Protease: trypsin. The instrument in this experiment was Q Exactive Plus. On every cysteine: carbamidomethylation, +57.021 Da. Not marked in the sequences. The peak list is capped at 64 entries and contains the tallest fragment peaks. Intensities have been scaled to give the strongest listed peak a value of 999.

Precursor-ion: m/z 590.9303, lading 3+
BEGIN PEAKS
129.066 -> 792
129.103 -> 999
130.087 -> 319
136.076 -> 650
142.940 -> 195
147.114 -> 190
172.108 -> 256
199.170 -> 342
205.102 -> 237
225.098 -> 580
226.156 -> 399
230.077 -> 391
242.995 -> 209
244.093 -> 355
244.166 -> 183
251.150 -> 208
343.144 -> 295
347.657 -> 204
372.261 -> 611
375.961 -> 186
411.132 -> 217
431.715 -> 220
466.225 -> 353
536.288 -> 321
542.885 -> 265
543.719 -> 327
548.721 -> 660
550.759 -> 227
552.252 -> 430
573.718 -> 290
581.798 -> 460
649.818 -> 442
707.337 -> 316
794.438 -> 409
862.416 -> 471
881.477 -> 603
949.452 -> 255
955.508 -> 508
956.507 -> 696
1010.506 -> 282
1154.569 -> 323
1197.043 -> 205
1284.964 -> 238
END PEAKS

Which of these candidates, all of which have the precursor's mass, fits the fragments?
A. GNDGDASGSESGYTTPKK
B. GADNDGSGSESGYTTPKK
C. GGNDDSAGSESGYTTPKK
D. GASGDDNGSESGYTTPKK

Answer B: GADNDGSGSESGYTTPKK.

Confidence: 99%
Fragment ions: y1 +K at 147.114, y3 +PK at 372.261, y7 at 794.438, y8 +S at 881.477, y9 +E at 1010.506, y11 +GS at 1154.569, y13(2+) +GS at 649.818, y14(2+) +D at 707.337, b2 +GA at 129.066, b3 +D at 244.093, y1-18 at 129.103, y1-17 at 130.087, immonium Y at 136.076